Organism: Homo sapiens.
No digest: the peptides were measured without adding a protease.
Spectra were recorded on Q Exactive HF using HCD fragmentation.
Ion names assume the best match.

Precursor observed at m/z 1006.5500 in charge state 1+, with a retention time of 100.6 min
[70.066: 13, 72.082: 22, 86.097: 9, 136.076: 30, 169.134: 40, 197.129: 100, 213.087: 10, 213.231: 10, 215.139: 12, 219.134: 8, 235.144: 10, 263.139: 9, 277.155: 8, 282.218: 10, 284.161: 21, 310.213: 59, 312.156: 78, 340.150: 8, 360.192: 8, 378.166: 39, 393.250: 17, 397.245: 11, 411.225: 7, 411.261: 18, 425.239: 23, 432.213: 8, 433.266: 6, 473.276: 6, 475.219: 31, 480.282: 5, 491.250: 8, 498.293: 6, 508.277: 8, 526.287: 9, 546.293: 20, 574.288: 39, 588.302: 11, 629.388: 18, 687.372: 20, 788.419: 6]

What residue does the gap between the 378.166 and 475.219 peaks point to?
Here the gap is 97.053, a match for proline (P) with its residue mass of 97.053.

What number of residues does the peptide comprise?
It has 9 residues.

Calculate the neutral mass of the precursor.
(m/z − 1.00728) × 1 = 1005.543 Da.

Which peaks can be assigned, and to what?
  70.066 imm(P)
  72.082 imm(V)
  86.097 imm(L/I)
  136.076 imm(Y)
  219.134 y2
  235.144 a2
  263.139 b2
  310.213 internal PVI
  312.156 internal VDP
  378.166 b3
  411.225 internal VDPV
  411.261 internal PVIT
  425.239 internal DPVI
  433.266 y4
  475.219 b4
  498.293 internal PVITS
  546.293 a5
  574.288 b5
  629.388 y6
  687.372 b6
  788.419 b7

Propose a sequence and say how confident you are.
{"YVDPVITSI": "99%"}

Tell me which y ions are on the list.
y2, y4 and y6.

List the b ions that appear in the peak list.
b2, b3, b4, b5, b6 and b7.

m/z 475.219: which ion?
The ion b4 accounts for m/z 475.219: the first 4 residues (YVDP), charge 1+.

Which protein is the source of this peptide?
Hepatocyte growth factor receptor (MET, P08581), residues 654 to 662.